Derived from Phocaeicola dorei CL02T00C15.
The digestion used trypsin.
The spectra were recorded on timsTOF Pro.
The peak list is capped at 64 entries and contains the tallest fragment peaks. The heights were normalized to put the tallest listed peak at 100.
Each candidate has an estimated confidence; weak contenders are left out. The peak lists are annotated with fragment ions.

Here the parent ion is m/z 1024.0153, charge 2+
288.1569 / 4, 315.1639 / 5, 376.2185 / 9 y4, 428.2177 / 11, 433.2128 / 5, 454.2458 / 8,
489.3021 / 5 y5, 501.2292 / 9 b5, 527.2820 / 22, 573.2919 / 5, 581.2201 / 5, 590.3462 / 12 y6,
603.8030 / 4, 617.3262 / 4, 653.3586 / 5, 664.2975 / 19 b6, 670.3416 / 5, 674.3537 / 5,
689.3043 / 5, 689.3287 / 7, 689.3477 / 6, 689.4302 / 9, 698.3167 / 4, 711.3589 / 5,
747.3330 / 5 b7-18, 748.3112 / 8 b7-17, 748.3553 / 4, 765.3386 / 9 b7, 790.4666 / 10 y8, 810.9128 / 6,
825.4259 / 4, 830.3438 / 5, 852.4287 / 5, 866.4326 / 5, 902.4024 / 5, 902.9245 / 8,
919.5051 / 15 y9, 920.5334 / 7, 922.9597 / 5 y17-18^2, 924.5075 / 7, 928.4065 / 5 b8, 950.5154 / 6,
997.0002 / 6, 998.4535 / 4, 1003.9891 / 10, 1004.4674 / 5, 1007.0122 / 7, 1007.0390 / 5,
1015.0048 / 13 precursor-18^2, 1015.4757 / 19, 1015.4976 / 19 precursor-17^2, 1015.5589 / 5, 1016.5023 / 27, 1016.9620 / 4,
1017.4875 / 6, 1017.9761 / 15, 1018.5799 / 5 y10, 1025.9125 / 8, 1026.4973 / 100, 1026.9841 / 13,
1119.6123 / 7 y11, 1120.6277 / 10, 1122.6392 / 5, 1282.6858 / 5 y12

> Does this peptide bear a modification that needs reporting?
No, nothing to report.

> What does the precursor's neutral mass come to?
M = (m/z − 1.00728) × 2 = 2046.016 Da.

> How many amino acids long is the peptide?
Its length is 19 residues.

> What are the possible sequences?
1. LADSNYTYTVESITITGAK (confidence 99%)

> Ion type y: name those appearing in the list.
y4, y5, y6, y8, y9, y10, y11 and y12.